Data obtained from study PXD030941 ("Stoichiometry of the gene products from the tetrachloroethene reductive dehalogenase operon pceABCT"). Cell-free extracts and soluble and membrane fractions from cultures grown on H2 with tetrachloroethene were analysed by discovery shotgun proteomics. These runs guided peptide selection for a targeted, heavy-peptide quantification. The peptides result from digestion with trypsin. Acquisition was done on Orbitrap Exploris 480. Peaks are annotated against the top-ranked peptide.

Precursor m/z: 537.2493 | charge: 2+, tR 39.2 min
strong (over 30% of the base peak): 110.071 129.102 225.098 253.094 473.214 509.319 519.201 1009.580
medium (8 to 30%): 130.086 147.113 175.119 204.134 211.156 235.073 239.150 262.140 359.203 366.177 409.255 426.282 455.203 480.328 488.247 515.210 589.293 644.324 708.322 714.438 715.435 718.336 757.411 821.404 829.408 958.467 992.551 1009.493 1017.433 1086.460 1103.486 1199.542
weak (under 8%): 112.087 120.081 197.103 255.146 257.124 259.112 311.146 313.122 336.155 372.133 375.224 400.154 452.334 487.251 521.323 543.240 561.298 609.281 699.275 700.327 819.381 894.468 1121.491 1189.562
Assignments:
y1 +K	147.113
y2 +D	262.140
y3 +L	375.224
y6 +M[Oxidation]GE	708.322
y7 +L	821.404
y8 +H	958.467
b2 +DH	253.094
b3 +L	366.177
b6 +M[Oxidation]GE	699.275
y1-H2O	129.102
y1-NH3	130.086
y6-CH4SO	644.324
y7-CH4SO	757.411
y8-CH4SO	894.468
a2	225.098
H immonium	110.071
Candidate: DHLM[Oxidation]GELDK - firm
Monoisotopic mass: 1072.4859 Da | Explained intensity: 32% | Measured neutral mass: 1072.484 Da